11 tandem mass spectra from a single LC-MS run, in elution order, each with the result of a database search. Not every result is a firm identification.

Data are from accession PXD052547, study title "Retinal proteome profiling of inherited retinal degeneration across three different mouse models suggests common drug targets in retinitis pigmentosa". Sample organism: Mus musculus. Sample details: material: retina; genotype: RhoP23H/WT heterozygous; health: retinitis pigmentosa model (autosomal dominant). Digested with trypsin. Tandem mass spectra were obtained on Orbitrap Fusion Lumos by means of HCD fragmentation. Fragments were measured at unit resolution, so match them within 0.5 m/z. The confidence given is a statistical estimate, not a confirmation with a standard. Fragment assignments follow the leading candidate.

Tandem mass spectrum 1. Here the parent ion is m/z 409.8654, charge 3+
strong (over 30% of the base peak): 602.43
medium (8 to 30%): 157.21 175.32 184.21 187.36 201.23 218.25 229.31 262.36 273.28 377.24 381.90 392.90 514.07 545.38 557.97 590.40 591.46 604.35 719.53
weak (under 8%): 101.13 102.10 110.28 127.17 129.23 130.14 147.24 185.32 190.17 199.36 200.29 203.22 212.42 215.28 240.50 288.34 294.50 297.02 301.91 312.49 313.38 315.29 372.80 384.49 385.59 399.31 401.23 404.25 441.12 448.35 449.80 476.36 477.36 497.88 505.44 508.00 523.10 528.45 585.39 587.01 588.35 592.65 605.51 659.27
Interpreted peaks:
157.21  y1-H2O
175.32  y1
201.23  b2
273.28  b5++
514.07  y9++
545.38  b5
602.43  b6
Best hit: SIEQSGMYGVR via the M+1 peak
Probability correct: 30%
Also possible: RRGYGSSSDSR (prob. 5%)

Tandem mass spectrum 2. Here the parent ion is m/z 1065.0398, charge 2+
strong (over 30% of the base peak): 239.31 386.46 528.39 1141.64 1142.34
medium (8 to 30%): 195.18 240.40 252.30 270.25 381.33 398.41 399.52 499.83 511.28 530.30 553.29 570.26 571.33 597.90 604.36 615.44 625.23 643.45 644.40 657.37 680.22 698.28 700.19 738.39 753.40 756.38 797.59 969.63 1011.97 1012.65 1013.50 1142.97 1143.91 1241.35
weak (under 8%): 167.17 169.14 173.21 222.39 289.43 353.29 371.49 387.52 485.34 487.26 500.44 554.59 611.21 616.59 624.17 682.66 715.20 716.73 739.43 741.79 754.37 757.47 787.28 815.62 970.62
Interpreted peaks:
173.21  b2
252.30  b3-H2O
270.25  b3
289.43  y3
386.46  y4
387.52  y4 isotope
553.29  b6-H2O or y6-NH3
570.26  y6
571.33  b6
657.37  y7
700.19  b7
715.20  y15++
787.28  b8
969.63  b10-H2O or y20-H2O++
1141.64  y12
Best hit: ATPATEESTVPATQSSALPAAK via the M+1 peak
Probability correct: 85%

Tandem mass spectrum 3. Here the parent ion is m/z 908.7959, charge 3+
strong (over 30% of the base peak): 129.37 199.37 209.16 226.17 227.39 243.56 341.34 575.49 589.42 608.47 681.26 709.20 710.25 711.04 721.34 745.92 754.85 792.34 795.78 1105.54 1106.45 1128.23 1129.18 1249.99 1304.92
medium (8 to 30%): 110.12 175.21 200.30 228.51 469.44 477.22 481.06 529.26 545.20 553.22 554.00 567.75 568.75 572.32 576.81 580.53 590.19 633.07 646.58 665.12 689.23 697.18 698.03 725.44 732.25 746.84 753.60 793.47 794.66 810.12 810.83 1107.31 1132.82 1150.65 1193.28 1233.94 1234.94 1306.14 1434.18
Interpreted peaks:
110.12  Imm-H
209.16  a2
553.22  y4
710.25  b13++
753.60  b14++
792.34  y7
1105.54  b10
1106.45  b10 isotope
Best hit: HVKVDTLSQPEALSQISVPAAWC[+57.0215]TS
Probability correct: 40%

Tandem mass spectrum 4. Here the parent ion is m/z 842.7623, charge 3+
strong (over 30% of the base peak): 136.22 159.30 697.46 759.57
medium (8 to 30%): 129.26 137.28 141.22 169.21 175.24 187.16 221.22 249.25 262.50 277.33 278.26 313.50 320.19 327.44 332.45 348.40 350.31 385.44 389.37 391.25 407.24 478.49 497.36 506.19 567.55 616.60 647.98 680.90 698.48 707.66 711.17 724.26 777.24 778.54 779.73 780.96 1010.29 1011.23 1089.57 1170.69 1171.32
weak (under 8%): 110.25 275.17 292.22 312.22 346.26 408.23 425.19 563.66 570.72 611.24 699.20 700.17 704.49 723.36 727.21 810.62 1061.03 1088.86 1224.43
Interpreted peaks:
110.25  Imm-H
136.22  Imm-Y
159.30  a2
169.21  b2-H2O
175.24  y1
187.16  b2
350.31  b3
385.44  y3
407.24  b4
408.23  b4 isotope
506.19  b5
697.46  y6
698.48  y6 isotope
704.49  b7-H2O
723.36  y13++
778.54  y14-H2O++
780.96  b15-H2O++
810.62  y7
1088.86  y20++
Best hit: SVYGVTDETQSQSPVHIPSQPIR via the M+1 peak
Probability correct: 75%

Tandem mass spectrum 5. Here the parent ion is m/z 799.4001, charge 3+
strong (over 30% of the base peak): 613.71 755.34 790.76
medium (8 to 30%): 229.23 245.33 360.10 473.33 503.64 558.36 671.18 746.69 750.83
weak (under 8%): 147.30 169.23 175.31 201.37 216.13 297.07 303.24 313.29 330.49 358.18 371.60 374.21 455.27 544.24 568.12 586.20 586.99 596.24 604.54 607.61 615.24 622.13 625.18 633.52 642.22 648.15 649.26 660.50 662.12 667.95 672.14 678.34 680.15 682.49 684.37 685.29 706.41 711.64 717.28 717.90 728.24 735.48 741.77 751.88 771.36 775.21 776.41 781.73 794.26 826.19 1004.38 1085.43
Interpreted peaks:
175.31  y1
229.23  b2
358.18  b3
455.27  b4-H2O
473.33  b4
503.64  y15+++
558.36  a5
613.71  y12++
671.18  y13++
682.49  y6
755.34  y15++
790.76  y16++
826.19  y17++
Best hit: LDEDLC[+57.0215]AAPAN[+0.9840]GGSVSRPPVTLR
Probability correct: 90%

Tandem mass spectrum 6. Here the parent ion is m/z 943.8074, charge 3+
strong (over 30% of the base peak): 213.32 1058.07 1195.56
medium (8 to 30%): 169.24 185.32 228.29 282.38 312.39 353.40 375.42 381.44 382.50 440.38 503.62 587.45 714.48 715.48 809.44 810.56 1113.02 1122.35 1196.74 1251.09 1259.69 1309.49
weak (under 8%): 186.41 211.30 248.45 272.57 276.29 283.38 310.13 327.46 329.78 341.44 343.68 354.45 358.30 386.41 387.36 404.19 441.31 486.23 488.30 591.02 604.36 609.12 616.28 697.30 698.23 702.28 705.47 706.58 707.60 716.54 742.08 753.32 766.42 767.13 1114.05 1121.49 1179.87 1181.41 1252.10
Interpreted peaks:
185.32  a2
213.32  b2
312.39  b3
440.38  b4
441.31  b4 isotope
587.45  b5
714.48  y6
767.13  y13++
1058.07  y19++
1113.02  y20-H2O++
1122.35  y20++
1195.56  y21++
1259.69  y22++
1309.49  y23++
Best hit: VIVQFQPSSVPDEWGTTQ[+0.9840]DGQTRPR
Probability correct: 35%

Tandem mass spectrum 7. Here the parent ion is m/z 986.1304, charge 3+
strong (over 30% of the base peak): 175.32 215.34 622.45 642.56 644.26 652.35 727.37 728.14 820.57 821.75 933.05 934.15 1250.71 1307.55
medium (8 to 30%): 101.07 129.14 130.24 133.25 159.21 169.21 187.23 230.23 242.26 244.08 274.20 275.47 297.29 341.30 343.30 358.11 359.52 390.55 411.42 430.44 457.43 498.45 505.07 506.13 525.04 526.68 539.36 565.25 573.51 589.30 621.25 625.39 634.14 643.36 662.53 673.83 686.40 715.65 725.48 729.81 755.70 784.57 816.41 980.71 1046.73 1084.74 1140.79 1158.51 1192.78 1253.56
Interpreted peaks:
130.24  y1-NH3
159.21  Imm-W
187.23  a2
215.34  b2
275.47  y2
343.30  b3
390.55  y3
457.43  b4
652.35  y5
686.40  b6
727.37  y12++
784.57  y13++
1140.79  y9-NH3
1192.78  y20++
1307.55  y22++
Best hit: VDQNDNTSLQWSNPAQQTLYFDDKK via the M+1 peak
Probability correct: 65%
Also possible: VDQNDN[+0.9840]TSLQWSNPAQQTLYFDDKK (prob. 10%)

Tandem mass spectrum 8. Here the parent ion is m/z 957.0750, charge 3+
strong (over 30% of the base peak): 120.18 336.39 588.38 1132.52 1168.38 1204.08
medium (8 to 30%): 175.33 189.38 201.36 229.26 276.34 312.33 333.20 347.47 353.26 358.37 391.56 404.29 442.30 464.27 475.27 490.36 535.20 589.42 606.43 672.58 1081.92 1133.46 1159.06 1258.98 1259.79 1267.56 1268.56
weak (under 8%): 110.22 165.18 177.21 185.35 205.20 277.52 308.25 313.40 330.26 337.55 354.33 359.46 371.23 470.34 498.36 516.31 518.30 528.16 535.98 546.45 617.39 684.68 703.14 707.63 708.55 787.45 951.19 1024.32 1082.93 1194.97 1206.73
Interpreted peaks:
110.22  Imm-H
120.18  Imm-F
175.33  y1
189.38  b2
308.25  a3
312.33  y2
336.39  b3
464.27  b4
518.30  b5-NH3
535.20  b5
588.38  y4
606.43  b6
672.58  y10++
707.63  b7
1024.32  y17++
1081.92  y18++
1206.73  y9
Best hit: MGFQAATDEEAVGFAHC[+57.0215]DDLDFEHR via the M+1 peak
Probability correct: 40%
Also possible: MGFQAATDEEAVGFAHC[+57.0215]DDLDFEHR[+0.9840] (prob. 5%)

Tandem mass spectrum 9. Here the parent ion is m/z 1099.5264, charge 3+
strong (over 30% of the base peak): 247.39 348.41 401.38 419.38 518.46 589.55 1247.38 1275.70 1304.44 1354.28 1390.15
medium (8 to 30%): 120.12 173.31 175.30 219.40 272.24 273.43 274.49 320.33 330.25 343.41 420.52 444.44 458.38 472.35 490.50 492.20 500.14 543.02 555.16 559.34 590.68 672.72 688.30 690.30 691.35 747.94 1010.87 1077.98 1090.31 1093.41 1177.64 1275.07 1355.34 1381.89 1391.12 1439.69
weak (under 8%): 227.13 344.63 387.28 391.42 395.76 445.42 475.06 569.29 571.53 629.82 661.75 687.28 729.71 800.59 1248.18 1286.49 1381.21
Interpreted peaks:
175.30  y1
219.40  a2
247.39  b2
274.49  y2
320.33  a3
348.41  b3
391.42  a4
401.38  b4-H2O
419.38  b4
420.52  b4 isotope
458.38  y4
490.50  a5
518.46  b5
589.55  y5 or b6
729.71  b8-H2O
747.94  b15++
1177.64  y10
1247.38  y21++
1275.07  b24++
1275.70  y22++
1304.44  y23++
1354.28  y24++ or b25++
1381.21  y25-H2O++
1390.15  y25++
1439.69  y26++
Best hit: FVTAVATGGPDNQVHFEGYQ[+0.9840]VSNQC[+57.0215]MALVR
Probability correct: 50%
Also possible: FVTAVATGGPDN[+0.9840]QVHFEGYQVSNQC[+57.0215]MALVR (prob. 15%); FVTAVATGGPDNQ[+0.9840]VHFEGYQVSNQC[+57.0215]MALVR (prob. 10%); FVTAVATGGPDNQVHFEGYQVSN[+0.9840]QC[+57.0215]MALVR (prob. 5%)

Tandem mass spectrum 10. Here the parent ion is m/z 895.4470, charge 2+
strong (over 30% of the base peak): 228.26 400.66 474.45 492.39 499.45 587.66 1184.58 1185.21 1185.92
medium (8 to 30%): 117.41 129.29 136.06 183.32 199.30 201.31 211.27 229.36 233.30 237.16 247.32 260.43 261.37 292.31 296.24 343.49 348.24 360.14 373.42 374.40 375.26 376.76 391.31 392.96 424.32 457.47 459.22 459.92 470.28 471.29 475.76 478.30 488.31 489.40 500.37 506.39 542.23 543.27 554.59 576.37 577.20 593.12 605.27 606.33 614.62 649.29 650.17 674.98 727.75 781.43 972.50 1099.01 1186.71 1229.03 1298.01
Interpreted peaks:
136.06  Imm-Y
211.27  b2-NH3
228.26  b2
391.31  b3
474.45  b4-H2O
492.39  b4
499.45  y5
500.37  y5 isotope
593.12  y12++
972.50  y10
1184.58  y12
Best hit: VQYTLPDGSTLDVGPAR via the M+1 peak
Probability correct: 90%

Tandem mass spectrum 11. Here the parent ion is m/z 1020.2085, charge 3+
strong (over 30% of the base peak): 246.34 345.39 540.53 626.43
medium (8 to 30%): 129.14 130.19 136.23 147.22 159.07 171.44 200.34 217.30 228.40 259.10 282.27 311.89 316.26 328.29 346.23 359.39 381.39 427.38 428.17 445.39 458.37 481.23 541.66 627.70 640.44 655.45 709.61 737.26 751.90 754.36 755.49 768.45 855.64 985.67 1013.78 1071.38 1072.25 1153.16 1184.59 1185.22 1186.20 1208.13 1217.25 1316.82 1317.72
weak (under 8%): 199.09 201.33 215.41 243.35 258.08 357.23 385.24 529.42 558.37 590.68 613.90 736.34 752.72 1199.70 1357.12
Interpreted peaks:
129.14  y1-H2O
130.19  y1-NH3
136.23  Imm-Y
147.22  y1
159.07  Imm-W
200.34  b2
246.34  y2
328.29  b3 or b6++
345.39  y3
427.38  b4
458.37  y4
529.42  y5
540.53  b5
541.66  b5 isotope
626.43  y6
655.45  b6
751.90  b13++
754.36  y7
768.45  b7
855.64  y8
1184.59  y11
1316.82  b12
1317.72  b12 isotope
Best hit: KAQVIDLQAEGYWEELLDTTQPAIVVK via the M+1 peak
Probability correct: 85%